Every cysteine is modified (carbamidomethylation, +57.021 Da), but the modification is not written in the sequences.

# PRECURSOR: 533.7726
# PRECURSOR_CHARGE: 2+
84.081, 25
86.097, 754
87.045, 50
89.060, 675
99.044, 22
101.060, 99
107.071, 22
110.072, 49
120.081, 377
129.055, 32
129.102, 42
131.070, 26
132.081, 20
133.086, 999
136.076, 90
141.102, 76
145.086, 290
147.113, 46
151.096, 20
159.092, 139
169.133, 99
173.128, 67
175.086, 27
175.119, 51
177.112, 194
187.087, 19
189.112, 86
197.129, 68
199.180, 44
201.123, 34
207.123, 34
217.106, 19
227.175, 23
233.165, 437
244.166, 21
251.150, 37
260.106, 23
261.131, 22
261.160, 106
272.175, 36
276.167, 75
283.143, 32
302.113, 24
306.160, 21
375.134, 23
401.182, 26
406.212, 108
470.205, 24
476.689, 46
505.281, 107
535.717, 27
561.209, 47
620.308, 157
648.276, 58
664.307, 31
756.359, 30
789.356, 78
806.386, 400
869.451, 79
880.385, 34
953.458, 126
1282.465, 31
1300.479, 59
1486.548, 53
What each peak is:
m/z 147.113: y1
m/z 406.212: y3
m/z 505.281: y4
m/z 620.308: y5
m/z 806.386: y6
m/z 953.458: y7
m/z 261.160: b2
m/z 129.102: y1-H2O
m/z 789.356: y6-NH3
m/z 233.165: a2
m/z 260.106: VC internal
m/z 302.113: WD internal
m/z 375.134: DVC internal
m/z 401.182: WDV internal
m/z 561.209: WDVC internal
m/z 84.081: immonium K-NH3
m/z 86.097: immonium L/I
m/z 120.081: immonium F
m/z 159.092: immonium W
Putative peptide: IFWDVCVK
Probability correct: 99%
PTMs: only the fixed ones | Formula: C51H75N11O12S | Calculated mass: 1065.5317 Da | Precursor mass error: -1.0 ppm | Bond coverage: 6 of 7 | Residues the ladder does not order: C6-V7

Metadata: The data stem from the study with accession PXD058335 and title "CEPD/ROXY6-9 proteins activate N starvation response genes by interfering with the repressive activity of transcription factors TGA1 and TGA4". This sample is of Arabidopsis thaliana origin. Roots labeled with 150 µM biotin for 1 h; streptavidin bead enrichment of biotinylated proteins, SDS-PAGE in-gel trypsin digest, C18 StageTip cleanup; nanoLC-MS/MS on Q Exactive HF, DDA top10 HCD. Conditions of this sample: strain: Col-0; material: root; treatment: biotin 150 µM, 1 h; extract: streptavidin pull-down of biotinylated proteins. Proteolysis was carried out with trypsin. Data were collected on Q Exactive HF. The peak lists were processed by MaxQuant, which moves fragments of known charge to their 1+ m/z.